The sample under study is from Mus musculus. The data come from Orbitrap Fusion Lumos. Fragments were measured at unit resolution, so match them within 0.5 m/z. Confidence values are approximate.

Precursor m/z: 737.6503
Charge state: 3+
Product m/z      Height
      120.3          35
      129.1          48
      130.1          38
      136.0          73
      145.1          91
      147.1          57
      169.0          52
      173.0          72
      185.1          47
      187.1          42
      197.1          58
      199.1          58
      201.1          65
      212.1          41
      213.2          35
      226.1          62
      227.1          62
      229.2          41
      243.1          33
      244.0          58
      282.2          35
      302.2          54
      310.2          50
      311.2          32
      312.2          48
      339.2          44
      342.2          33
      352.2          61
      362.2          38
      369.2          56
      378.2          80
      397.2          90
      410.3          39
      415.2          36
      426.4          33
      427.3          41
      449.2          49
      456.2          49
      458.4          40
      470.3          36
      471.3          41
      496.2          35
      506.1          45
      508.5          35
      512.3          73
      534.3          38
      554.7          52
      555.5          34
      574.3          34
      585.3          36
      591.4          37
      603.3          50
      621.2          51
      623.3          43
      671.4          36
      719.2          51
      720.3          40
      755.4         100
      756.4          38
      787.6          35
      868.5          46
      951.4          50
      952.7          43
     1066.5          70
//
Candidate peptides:
1) TAFDDAIAELDT[+79.9663]LNEDSYK [98%]
Modified residues: phosphorylation on T12 | Calculated mass: 2209.9304 Da | Share of listed intensity explained: 27% | Bonds covered: 8 of 18 | Protein's organism: Mus musculus | Observed mass: 2209.929 Da | Order taken from the database: T1-A2, F3-A6, I7-T12, N14-E15
Fragment ions: {"y1-H2O": 129.1, "immonium Y": 136.0, "a2": 145.1, "y1": 147.1, "b2": 173.0, "y2": 310.2, "y3": 397.2, "y4": 512.3, "b6": 621.2, "y6": 755.4, "y6 M+1": 756.4, "y7": 868.5, "b17²⁺ or y8-H3PO4": 951.4}